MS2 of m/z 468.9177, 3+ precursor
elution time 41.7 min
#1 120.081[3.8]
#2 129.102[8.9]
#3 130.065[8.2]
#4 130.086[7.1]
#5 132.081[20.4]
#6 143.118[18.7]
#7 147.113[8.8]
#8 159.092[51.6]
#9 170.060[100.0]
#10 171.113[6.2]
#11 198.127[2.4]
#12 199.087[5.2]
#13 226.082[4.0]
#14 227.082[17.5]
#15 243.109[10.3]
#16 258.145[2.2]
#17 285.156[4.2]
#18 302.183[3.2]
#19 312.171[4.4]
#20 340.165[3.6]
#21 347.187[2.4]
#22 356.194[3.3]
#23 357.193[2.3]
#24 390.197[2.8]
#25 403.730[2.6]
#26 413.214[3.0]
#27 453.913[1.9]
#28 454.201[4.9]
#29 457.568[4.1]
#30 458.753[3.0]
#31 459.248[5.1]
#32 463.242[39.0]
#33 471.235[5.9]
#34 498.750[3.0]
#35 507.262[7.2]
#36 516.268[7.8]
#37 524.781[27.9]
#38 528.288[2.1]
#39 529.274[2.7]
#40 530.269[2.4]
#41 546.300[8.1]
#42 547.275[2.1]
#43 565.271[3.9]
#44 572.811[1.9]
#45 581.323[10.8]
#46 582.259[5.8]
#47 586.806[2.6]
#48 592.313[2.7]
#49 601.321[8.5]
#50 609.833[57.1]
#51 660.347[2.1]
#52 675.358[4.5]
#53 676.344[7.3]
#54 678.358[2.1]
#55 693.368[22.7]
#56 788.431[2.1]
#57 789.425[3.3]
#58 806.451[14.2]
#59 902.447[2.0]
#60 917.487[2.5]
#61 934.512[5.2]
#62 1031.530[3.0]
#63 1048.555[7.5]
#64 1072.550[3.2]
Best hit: WGINQLFRNEK 99%
Calculated mass: 1403.7310 Da
Share of listed intensity explained: 64%
Stretches of unproven order: N9-E10
Fragment assignments: 147.113 is y1+, 390.197 is y3+, 546.300 is y4+, 693.368 is y5+, 347.187 is y5++, 806.451 is y6+, 403.730 is y6++, 934.512 is y7+, 1048.555 is y8+, 524.781 is y8++, 581.323 is y9++, 609.833 is y10++, 357.193 is b3+, 471.235 is b4+, 129.102 is y1-H2O+, 130.086 is y1-NH3+, 258.145 is y2-H2O+, 528.288 is y4-H2O+, 529.274 is y4-NH3+, 675.358 is y5-H2O+, 676.344 is y5-NH3+, 789.425 is y6-NH3+, 917.487 is y7-NH3+, 458.753 is y7-H2O++, 459.248 is y7-NH3++, 1031.530 is y8-NH3+, 516.268 is y8-NH3++, 572.811 is y9-NH3++, 601.321 is y10-NH3++, 463.242 is precursor-NH3+++, 143.118 is int. GI-CO, 171.113 is int. GI, 243.109 is int. NQ, 285.156 is int. GIN, 356.194 is int. INQ, 413.214 is int. GINQ, 120.081 is imm F, 159.092 is imm W

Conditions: Sample details: run type: standard. Fragmentation by HCD. No biological sample was used; the peptides were synthesised.